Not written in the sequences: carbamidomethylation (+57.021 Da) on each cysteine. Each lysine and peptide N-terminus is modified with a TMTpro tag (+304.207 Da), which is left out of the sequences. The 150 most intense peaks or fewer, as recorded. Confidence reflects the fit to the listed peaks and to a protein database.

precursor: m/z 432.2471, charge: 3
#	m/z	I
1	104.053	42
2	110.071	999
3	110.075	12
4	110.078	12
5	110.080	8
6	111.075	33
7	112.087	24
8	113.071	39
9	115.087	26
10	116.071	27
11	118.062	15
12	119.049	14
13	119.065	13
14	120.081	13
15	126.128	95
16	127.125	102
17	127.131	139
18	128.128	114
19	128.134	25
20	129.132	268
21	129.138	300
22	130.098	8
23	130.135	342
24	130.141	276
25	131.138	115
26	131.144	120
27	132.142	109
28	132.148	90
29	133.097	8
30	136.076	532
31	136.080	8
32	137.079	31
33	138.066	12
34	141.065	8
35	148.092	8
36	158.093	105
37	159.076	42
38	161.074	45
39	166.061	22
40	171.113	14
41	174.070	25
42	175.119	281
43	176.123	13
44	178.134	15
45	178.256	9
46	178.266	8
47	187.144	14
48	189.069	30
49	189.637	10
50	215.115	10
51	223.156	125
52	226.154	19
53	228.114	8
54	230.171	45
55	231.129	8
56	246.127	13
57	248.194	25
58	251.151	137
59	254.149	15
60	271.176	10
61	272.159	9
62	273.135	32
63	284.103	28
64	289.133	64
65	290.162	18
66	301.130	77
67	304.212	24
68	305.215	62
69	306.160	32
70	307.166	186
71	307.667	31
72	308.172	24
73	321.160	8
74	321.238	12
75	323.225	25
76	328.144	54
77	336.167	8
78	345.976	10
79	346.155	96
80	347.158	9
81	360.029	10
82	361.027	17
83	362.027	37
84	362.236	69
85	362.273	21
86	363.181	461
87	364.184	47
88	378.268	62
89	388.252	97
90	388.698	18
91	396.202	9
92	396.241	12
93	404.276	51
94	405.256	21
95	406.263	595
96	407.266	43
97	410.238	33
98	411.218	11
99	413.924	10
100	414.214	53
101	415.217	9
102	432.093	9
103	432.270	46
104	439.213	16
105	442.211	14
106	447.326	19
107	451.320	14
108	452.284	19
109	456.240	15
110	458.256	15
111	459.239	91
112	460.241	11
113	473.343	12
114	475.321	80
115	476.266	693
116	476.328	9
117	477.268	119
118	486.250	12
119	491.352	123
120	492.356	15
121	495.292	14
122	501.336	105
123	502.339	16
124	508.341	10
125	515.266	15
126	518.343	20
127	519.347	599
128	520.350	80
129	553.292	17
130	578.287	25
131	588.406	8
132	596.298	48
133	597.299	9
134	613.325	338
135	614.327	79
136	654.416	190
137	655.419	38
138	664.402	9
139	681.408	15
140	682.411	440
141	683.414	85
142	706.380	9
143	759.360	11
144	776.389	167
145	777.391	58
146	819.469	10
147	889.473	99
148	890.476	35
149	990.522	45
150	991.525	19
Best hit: TLYHLGMR
Chance of being right: 99%
Could also be: none
Monoisotopic mass: 1293.7188 Da
Precursor error: +0.5 ppm
Share of listed intensity explained: 86%
Bonds covered: 7 of 7
Organism: Mus musculus
Measured neutral mass: 1293.719 Da
Order not shown by the fragments: none
Interpreted peaks: imm(M) (104.053) | imm(H) (110.071) | imm(R-NH3) (112.087) | reporter (126.128) | reporter (127.125) | reporter (127.131) | reporter (128.128) | reporter (128.134) | reporter (129.132) | reporter (129.138) | reporter (130.135) | reporter (130.141) | reporter (131.138) | reporter (131.144) | reporter (132.142) | reporter (132.148) | imm(Y) (136.076) | imm(Y) M+1 (137.079) | y1-NH3 (158.093) | int(GM-CO) (161.074) | int(LG) (171.113) | y1 (175.119) | y1 M+1 (176.123) | int(GM) (189.069) | int(HL-CO) (223.156) | int(HL) (251.151) | int(YH-CO) (273.135) | y2-NH3 (289.133) | int(YH) (301.130) | tag ion (305.215) | y2 (306.160) | y5++ (307.166) | y5++ M+1 (307.667) | int(HLG) (308.172) | y3-NH3 (346.155) | y3-NH3 M+1 (347.158) | y3 (363.181) | y3 M+1 (364.184) | a1 (378.268) | y6++ (388.698) | b1 (406.263) | b1 M+1 (407.266) | b4++ (410.238) | int(LYH) (414.214) | int(LYH) M+1 (415.217) | int(HLGM) (439.213) | y4-H2O (458.256) | y4-NH3 (459.239) | y4-NH3 M+1 (460.241) | y4 (476.266) | y4 M+1 (477.268) | a2 (491.352) | a2 M+1 (492.356) | b6++ (495.292) | b2-H2O (501.336) | b2-H2O M+1 (502.339) | b2 (519.347) | b2 M+1 (520.350) | y5-NH3 (596.298) | y5-NH3 M+1 (597.299) | y5 (613.325) | y5 M+1 (614.327) | a3 (654.416) | a3 M+1 (655.419) | b3-H2O (664.402) | b3 (682.411) | b3 M+1 (683.414) | y6-NH3 (759.360) | y6 (776.389) | y6 M+1 (777.391) | b4 (819.469) | y7 (889.473) | y7 M+1 (890.476)

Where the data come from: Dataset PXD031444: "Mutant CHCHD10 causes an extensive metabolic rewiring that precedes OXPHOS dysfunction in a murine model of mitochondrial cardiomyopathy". Source species: Mus musculus. Experimental condition: material: heart. The enzyme used for digestion was trypsin. Mass spectrometer Orbitrap Fusion Lumos, fragmentation HCD.